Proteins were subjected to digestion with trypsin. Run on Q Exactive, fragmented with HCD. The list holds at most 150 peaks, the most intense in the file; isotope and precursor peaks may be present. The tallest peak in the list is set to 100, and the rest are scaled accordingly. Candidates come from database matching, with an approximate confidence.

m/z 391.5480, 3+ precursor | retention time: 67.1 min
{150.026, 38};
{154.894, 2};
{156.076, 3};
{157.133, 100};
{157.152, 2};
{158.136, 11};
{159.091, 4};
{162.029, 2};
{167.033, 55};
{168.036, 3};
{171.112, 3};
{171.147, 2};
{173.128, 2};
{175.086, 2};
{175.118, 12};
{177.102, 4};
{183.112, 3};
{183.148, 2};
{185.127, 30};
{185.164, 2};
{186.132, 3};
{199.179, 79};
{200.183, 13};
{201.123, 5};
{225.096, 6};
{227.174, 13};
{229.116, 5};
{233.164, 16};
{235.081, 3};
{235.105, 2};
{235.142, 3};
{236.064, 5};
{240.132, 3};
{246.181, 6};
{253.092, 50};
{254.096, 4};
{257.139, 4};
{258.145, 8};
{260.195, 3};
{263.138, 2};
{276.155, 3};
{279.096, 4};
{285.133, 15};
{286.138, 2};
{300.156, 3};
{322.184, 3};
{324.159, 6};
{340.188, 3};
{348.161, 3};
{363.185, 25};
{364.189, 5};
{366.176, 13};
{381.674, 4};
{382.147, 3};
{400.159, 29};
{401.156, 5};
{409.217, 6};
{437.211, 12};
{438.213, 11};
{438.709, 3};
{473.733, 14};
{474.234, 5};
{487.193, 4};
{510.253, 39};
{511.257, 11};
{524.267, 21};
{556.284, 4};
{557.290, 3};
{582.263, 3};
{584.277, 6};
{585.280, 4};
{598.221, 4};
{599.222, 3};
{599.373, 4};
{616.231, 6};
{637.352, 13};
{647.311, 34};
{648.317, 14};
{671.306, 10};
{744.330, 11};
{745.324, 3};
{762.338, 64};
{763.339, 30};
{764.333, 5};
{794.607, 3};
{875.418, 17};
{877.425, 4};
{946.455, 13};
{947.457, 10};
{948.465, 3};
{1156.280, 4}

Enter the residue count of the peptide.
10 residues in total.

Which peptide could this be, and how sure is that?
IIAIDHFSEK (confident)

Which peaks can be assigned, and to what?
276.16 = y2 +EK, 363.19 = y3 +S, 510.25 = y4 +F, 647.31 = y5 +H, 324.16 = y5(2+), 762.34 = y6 +D, 381.67 = y6(2+), 875.42 = y7 +I, 946.46 = y8 +A, 473.73 = y8(2+), 227.17 = b2 +II, 258.15 = y2-H2O, 744.33 = y6-H2O, 199.18 = a2, 300.16 = int. AID, 366.18 = int. IDH, 400.16 = int. DHF, 437.21 = int. AIDH, 487.19 = int. DHFS, 200.18 = a2 M+1, 364.19 = y3 M+1, 474.23 = y8(2+) M+1, 511.26 = y4 M+1, 648.32 = y5 M+1, 763.34 = y6 M+1, 947.46 = y8 M+1, 948.47 = y8 M+2

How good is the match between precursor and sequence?
The deviation from the calculated m/z of 391.5485 is -1.3 ppm.

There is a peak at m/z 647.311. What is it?
The peak at m/z 647.311 comes from y5, that is, the last 5 residues (HFSEK), charge 1+.